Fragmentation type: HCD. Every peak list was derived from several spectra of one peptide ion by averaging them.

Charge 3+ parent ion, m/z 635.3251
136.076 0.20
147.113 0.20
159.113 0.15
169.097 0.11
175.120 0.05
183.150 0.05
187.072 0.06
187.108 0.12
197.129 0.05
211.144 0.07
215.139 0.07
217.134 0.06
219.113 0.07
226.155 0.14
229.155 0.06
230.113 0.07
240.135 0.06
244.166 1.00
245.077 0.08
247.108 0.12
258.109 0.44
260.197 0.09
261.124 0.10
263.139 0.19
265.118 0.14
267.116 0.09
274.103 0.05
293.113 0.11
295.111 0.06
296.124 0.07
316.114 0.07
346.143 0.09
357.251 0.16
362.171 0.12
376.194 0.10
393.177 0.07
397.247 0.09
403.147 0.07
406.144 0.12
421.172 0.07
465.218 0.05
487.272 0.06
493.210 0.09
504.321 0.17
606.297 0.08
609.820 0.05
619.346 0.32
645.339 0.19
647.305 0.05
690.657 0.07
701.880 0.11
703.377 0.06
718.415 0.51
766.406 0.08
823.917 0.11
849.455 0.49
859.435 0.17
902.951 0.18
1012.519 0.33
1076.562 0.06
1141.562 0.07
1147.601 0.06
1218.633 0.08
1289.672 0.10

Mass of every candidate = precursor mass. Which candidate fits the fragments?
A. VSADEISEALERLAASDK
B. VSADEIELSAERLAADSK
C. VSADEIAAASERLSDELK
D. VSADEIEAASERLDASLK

Answer: C, VSADEIAAASERLSDELK. How many b and y ions does each candidate match? 9 for A, 9 for B, 14 for C and 10 for D.

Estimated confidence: 99%
Peaks accounted for: 147.113 (y(1)+) | 260.197 (y(2)+) | 1076.562 (y(9)+) | 1147.601 (y(10)+) | 1218.633 (y(11)+) | 609.820 (y(11)++) | 1289.672 (y(12)+) | 645.339 (y(12)++) | 701.880 (y(13)++) | 766.406 (y(14)++) | 823.917 (y(15)++) | 859.435 (y(16)++) | 902.951 (y(17)++) | 187.108 (b(2)+) | 169.097 (b(2)-H2O+) | 240.135 (b(3)-H2O+) | 159.113 (a(2)+) | 230.113 (internal-AAS) | 274.103 (internal-SAD) | 316.114 (internal-ADE) | 403.147 (internal-SADE)